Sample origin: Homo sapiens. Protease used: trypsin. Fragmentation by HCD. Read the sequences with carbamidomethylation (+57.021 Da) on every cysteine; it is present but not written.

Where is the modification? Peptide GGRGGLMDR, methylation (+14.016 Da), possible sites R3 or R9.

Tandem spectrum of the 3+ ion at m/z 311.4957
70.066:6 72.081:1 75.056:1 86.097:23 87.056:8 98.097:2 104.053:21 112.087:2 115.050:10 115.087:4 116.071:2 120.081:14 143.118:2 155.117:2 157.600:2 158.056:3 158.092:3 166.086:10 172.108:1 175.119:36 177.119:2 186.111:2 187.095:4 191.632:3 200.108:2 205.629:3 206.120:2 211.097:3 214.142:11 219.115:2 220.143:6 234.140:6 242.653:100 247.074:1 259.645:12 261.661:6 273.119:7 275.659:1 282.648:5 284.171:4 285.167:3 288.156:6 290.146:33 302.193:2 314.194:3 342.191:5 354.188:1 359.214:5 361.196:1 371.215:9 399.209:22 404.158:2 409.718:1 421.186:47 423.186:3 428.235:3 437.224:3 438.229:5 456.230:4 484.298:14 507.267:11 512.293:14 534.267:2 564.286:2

Assigned site R3: GGR[Methyl]GGLMDR. The observation of y1 at 175.119, y2 at 290.146 and y3 at 421.186 is consistent with R3 and inconsistent with R9.

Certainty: 99%
Peak annotations:
immonium L/I	86.097
a2	87.056
immonium M	104.053
immonium R-17	112.087
b2	115.050
y1-17	158.092
y1	175.119
b5^2	200.108
y3^2	211.097
internal-MD	247.074
y2-17	273.119
b3	285.167
y2	290.146
a4	314.194
b4	342.191
a5	371.215
b5	399.209
y3-17	404.158
y7^2	409.718
y3	421.186
y8^2	438.229
a6	484.298
b6	512.293
y4	534.267